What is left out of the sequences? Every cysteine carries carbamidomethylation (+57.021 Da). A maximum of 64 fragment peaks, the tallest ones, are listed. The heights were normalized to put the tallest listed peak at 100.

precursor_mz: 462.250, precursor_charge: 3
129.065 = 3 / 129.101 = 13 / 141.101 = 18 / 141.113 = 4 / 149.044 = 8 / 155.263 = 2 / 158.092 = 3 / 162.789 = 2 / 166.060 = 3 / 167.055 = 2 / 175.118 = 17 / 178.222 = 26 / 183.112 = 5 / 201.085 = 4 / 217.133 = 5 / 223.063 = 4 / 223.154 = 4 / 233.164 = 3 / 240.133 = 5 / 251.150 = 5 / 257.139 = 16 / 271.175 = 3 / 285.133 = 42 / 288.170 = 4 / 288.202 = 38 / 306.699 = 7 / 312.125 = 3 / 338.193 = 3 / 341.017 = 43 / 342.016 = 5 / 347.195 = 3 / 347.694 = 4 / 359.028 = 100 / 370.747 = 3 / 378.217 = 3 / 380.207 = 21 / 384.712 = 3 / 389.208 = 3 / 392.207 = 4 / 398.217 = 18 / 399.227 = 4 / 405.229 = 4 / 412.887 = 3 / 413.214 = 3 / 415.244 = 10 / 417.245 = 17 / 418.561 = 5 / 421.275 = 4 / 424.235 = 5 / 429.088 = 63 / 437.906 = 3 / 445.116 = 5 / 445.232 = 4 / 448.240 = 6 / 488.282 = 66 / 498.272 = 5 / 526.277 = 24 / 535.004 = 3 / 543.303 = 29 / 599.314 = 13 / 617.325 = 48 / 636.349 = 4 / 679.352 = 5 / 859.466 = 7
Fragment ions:
158.092 y_1-NH3
175.118 y_1
201.085 internal EA
257.139 a_2
271.175 y_2-NH3
285.133 b_2
288.202 y_2
380.207 b_3-H2O
384.712 b_5(2+)
398.217 b_3
417.245 y_3
488.282 y_4
526.277 b_4
599.314 y_5-H2O
617.325 y_5
859.466 y_6
Candidate: HFLQK(gg)EAELR
Assignment confidence: 99%
PTMs: a diglycine remnant of ubiquitin on K5 | Formula: C61H97N19O18 | Matched intensity: 42% | Bond coverage: 8 of 9 | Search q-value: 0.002 | Protein: E3 ubiquitin-protein ligase RNF213 (RNF213, Q63HN8) | Residues: 4770-4779 | Species: Homo sapiens | Stretches of unproven order: H1-F2

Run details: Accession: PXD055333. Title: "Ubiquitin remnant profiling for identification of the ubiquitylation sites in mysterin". The sample originates from Homo sapiens. Sample conditions: strain: HEK293T; material: cells; genotype: mysterin ATPase mutant (K2426A/K2775A) overexpression; extract: K-ε-GG ubiquitin remnant peptide enrichment. Enzymatic digestion was performed using trypsin. Note that the data were acquired on Orbitrap Fusion Lumos with HCD fragmentation.